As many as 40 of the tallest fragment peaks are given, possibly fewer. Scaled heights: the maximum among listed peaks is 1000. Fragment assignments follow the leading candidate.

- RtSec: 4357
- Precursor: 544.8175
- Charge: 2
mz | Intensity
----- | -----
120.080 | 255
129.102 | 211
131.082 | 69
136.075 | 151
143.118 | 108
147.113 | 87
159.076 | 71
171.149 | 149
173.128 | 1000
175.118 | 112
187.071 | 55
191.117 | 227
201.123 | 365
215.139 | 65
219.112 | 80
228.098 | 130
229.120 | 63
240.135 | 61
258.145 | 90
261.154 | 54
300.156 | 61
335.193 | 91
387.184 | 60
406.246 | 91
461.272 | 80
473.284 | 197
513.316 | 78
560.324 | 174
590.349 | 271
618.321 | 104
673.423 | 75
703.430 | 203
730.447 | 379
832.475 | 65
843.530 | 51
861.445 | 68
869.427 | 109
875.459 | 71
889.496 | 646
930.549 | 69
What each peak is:
y1 +K: 147.113
y3 +GG: 261.154
y5 +SL: 461.272
y7 +LV: 673.423
y8 +G: 730.447
y9 +L: 843.530
b2 +AS: 159.076
y1-18: 129.102
b3-18: 228.098
a2: 131.082
Possible peptides:
- ASSLGLVSLGGK (0.99)
Formula: C47H85N13O16; Error: -3.0 ppm; Share of listed intensity explained: 19%; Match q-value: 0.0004; Precursor neutral mass: 1087.620 Da; Stretches of unproven order: A1-S2, L6-V7, S8-L9

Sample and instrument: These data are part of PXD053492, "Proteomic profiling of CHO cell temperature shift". Source organism: Cricetulus griseus. Sample conditions: strain: CHO-K1 (monoclonal antibody producing); material: cells; medium: SFM-II; treatment: temperature shift to 31 °C. Proteins were digested with trypsin. Mass spectrometer: Orbitrap Eclipse. Fragmentation method: HCD.